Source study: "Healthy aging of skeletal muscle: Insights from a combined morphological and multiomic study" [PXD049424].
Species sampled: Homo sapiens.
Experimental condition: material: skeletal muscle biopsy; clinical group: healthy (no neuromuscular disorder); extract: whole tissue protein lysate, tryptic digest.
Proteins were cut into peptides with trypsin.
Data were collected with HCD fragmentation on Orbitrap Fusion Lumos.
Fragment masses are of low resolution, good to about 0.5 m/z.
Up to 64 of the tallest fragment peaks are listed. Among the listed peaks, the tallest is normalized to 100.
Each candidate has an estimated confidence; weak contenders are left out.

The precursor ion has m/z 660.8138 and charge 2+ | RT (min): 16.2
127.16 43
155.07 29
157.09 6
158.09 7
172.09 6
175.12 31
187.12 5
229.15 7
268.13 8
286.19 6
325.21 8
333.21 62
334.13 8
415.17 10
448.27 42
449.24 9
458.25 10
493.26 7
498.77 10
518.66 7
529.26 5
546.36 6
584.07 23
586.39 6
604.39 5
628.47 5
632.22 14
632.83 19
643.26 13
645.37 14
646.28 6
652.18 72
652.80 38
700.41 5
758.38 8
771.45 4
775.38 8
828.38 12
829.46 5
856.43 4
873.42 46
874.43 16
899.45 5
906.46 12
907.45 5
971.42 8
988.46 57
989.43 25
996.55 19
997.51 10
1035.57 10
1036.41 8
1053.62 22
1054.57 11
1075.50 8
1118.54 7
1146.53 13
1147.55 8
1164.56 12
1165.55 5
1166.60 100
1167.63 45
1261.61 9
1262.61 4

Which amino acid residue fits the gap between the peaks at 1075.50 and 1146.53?
They sit 71.03 apart, and that matches alanine (A) (residue mass 71.04).

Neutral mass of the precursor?
1319.613 Da [(m/z − 1.00728) × 2].

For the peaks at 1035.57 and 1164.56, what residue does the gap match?
Observed difference: 128.99. Matching residue: glutamate (E). Residue mass: 129.04.

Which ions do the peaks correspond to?
175.12 y1 +R, 333.21 y3 +SA, 448.27 y4 +D, 775.38 y7 +VLD, 906.46 y8 +M, 1035.57 y9 +E, 1164.56 y10 +E, 286.19 b2 +RE, 415.17 b3 +E, 645.37 b5 +MV, 873.42 b7 +LD, 988.46 b8 +D, 1075.50 b9 +S, 1146.53 b10 +A, 157.09 y1-18, 158.09 y1-17, 229.15 y2-17, 268.13 b2-18, 529.26 b4-17, 856.43 b7-17, 971.42 b8-17, 1118.54 a10, 652.18 p-18^2, 449.24 y4 iso1, 646.28 b5 iso1, 874.43 b7 iso1, 907.45 y8 iso1, 989.43 b8 iso1, 1036.41 y9 iso1, 1165.55 y10 iso1

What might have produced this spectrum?
REEMVLDDSAR
P(correct): 99%
Close rivals: none found

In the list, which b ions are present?
b2, b3, b5, b7, b8, b9 and b10.

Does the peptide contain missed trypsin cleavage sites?
After R1; 1 in total.

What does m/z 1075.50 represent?
Ion b9 is the peak at m/z 1075.50: the first 9 residues (REEMVLDDS), charge 1+.